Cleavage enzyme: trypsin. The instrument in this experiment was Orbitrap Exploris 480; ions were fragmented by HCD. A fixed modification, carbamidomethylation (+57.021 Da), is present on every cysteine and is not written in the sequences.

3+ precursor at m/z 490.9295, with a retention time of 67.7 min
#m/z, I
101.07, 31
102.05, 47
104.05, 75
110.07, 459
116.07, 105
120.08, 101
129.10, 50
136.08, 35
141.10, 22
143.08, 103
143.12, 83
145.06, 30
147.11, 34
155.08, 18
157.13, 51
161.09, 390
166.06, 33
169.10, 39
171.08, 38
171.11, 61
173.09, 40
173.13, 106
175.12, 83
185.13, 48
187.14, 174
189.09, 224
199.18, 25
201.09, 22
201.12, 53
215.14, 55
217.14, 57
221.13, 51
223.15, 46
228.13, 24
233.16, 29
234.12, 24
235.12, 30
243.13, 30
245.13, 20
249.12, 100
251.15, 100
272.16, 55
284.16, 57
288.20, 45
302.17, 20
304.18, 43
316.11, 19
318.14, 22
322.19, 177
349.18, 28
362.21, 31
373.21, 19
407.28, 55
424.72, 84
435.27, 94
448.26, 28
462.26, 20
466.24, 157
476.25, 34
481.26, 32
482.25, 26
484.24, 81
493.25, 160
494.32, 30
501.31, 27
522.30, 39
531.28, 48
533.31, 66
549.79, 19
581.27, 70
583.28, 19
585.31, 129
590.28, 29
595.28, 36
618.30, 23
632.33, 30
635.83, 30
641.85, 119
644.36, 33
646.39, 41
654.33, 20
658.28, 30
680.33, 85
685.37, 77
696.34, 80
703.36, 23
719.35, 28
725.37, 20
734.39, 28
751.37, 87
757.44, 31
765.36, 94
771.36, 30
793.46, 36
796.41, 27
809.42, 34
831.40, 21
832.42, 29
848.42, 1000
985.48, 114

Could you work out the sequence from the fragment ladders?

The precursor's neutral mass is 1469.767 Da, given m/z 490.9295 and charge 3+.

y fragments, read from the C-terminus, starting with one water and one proton (19.018):
y1 175.12: +156.10 = R
y2 322.19: +147.07 = F
y4 466.24: +144.05 = a gap (could be G + S, in either order)
y5 581.27: +115.03 = D
y6 680.33: +99.06 = V
y7 751.37: +71.04 = A
y8 848.42: +97.05 = P
y9 985.48: +137.06 = H
How far from the last y ion to MH+? 485.29 = a stretch that the mass alone does not identify

b series (read from the N-terminus; start 1.007, a proton):
b2 189.09: +188.08 = a gap (could be S + T, in either order)
b3 302.17: +113.08 = L/I
b4 373.21: +71.04 = A

Across the two ladders, b 373.21 to the complement of y 985.48: 113.09 = L/I

Together the steps give {188.08}LALHPAVD{144.05}FR, with each open stretch written as its mass. Each L may be isoleucine.

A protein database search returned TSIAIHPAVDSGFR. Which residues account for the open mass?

The gap of 188.08 is TS, calculated 188.080.
The gap of 144.05 is SG, calculated 144.053.
Peptide mass: 1469.763 Da (calculated).

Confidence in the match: 99%
Interpreted peaks: y1 = 175.12, y2 = 322.19, y4 = 466.24, y5 = 581.27, y6 = 680.33, y7 = 751.37, y8 = 848.42, y8^2 = 424.72, y9 = 985.48, y9^2 = 493.25, y10^2 = 549.79, y11^2 = 585.31, y12^2 = 641.85, y13^2 = 685.37, b2 = 189.09, b3 = 302.17, b4 = 373.21, y2-H2O = 304.18, y8-NH3 = 831.40, y9-H2O^2 = 484.24, b2-H2O = 171.08, b3-H2O = 284.16, a2 = 161.09, int. PA-CO = 141.10, int. AV-CO = 143.12, int. SG = 145.06, int. IA-CO = 157.13, int. PA = 169.10, int. AV = 171.11, int. SI-CO = 173.13, int. IA = 185.13, int. SI = 201.12, int. IH-CO = 223.15, int. HP = 235.12, int. IH = 251.15, int. SIA = 272.16, int. IAIH = 435.27, imm. H = 110.07, imm. F = 120.08